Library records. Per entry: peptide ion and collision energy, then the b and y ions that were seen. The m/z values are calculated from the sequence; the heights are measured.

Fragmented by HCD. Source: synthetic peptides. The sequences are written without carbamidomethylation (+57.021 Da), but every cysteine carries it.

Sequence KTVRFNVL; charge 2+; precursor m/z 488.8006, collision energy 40
(132.102, 88) y1
(230.150, 2) b2
(231.170, 4) y2
(329.218, 3) b3
(373.719, 17) b6++
(423.253, 3) b7++
(485.319, 7) b4
(632.388, 8) b5
(648.383, 9) y5
(746.431, 60) b6
(747.451, 59) y6
(845.499, 6) b7
(848.499, 100) y7

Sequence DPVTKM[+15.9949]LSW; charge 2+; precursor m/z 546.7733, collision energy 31
(205.097, 100) y1
(213.087, 69) b2
(292.129, 80) y2
(312.155, 48) b3
(344.670, 2) b6++
(401.212, 5) b7++
(405.213, 2) y3
(413.203, 21) b4
(440.733, 4) y7++
(444.728, 13) b8++
(489.260, 31) y8++
(541.298, 16) b5
(552.249, 10) y4
(680.344, 31) y5
(688.333, 16) b6
(781.391, 88) y6
(801.417, 28) b7
(880.460, 30) y7
(888.450, 30) b8

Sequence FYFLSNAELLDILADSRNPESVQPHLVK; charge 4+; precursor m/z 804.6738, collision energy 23
(147.113, 4) y1
(246.181, 3) y2
(297.192, 2) y5++
(311.139, 71) b2
(359.265, 2) y3
(410.756, 1) y7++
(454.272, 2) y8++
(458.207, 38) b3
(496.324, 2) y4
(567.319, 9) y10++
(571.292, 9) b4
(593.377, 22) y5
(597.323, 8) y16+++
(635.018, 4) y17+++
(658.324, 8) b5
(673.360, 3) y18+++
(702.391, 5) y12++
(711.055, 2) y19+++
(721.436, 7) y6
(745.907, 25) y13++
(748.750, 2) y20+++
(772.366, 3) b6
(791.764, 3) y21+++
(803.421, 45) y14++
(815.443, 3) y22+++
(820.504, 5) y7
(838.939, 100) y15++
(843.404, 5) b7
(853.457, 5) y23+++
(882.468, 14) y24+++
(895.481, 73) y16++
(907.536, 13) y8
(920.163, 19) y25+++
(952.023, 23) y17++
(969.185, 36) y26+++
(972.446, 13) b8
(985.007, 2) b17++
(1009.537, 52) y18++
(1023.540, 2) y27+++
(1023.861, 3) b27+++
(1042.028, 2) b18++
(1066.079, 30) y19++
(1085.530, 13) b9
(1122.621, 14) y20++
(1133.631, 4) y10
(1155.076, 1) b20++
(1187.142, 13) y21++
(1198.592, 5) b21++
(1198.614, 5) b10
(1222.661, 5) y22++
(1247.674, 2) y11
(1279.682, 4) y23++
(1313.641, 19) b11
(1323.198, 11) y24++
(1379.740, 1) y25++
(1426.725, 5) b12

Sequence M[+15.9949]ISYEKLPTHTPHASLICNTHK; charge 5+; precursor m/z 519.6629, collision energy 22
(147.113, 5) y1
(261.127, 15) b2
(284.172, 1) y2
(330.150, 4) y5++
(348.159, 4) b3
(384.683, 4) b6++
(426.552, 6) y11+++
(439.888, 4) b11+++
(441.225, 10) b7++
(460.235, 5) y12+++
(486.750, 3) y8++
(499.262, 7) y4
(505.921, 6) y13+++
(517.926, 4) b13+++
(522.269, 8) y9++
(539.604, 4) y14+++
(540.276, 3) b9++
(570.615, 2) b15+++
(571.955, 100) y15+++
(590.798, 3) y10++
(608.310, 10) b16+++
(609.649, 8) y16+++
(639.325, 11) y11++
(640.265, 4) b5
(659.293, 9) y5
(758.378, 2) y13++
(768.360, 6) b6
(772.377, 3) y6
(881.444, 3) b7

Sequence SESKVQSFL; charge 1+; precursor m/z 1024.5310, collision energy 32
(217.082, 16) b2
(279.170, 5) y2
(304.114, 12) b3
(366.202, 3) y3
(432.209, 30) b4
(494.261, 6) y4
(531.277, 100) b5
(659.336, 33) b6
(721.424, 7) y6
(746.368, 17) b7
(808.456, 9) y7
(893.436, 16) b8